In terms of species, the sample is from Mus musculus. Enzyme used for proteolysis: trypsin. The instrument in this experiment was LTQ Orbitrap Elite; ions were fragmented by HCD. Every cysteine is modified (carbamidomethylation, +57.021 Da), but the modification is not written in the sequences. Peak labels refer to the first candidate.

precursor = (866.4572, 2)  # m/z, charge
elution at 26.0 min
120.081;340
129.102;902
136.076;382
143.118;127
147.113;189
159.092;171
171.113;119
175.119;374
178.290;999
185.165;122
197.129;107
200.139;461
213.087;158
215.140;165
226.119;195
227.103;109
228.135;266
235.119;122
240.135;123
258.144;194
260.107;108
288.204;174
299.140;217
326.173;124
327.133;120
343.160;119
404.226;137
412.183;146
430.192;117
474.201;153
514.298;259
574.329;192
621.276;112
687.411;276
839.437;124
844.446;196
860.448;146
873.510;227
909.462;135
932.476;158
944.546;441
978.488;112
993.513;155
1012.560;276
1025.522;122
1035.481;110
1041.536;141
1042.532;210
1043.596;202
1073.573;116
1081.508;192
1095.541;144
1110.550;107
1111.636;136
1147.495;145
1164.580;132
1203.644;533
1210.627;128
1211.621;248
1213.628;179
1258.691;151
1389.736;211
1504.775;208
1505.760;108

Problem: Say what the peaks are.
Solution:
175.12: y1 +R
404.23: y4 +TGA
574.33: y6 +GI
687.41: y7 +I
873.51: y9 +SV
944.55: y10 +A
1203.64: y12 +CV
1389.74: y14 +SV
1504.78: y15 +D
228.14: b2 +NI
343.16: b3 +D
430.19: b4 +S
412.18: b4-H2O
200.14: a2
240.14: int. VAS-H2O
258.14: int. VAS

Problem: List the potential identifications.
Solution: NIDSVCVASVIGITGAR
Reliability: confident

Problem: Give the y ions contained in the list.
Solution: y1, y4, y6, y7, y9, y10, y12, y14 and y15.

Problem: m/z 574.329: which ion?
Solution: m/z 574.329 is assigned as y6, that is, the last 6 residues (GITGAR), charge 1+.

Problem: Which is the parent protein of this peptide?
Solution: Scm polycomb group protein like 2 (Scml2, B1AVB3), residues 53 to 69.

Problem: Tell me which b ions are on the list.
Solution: b2, b3 and b4.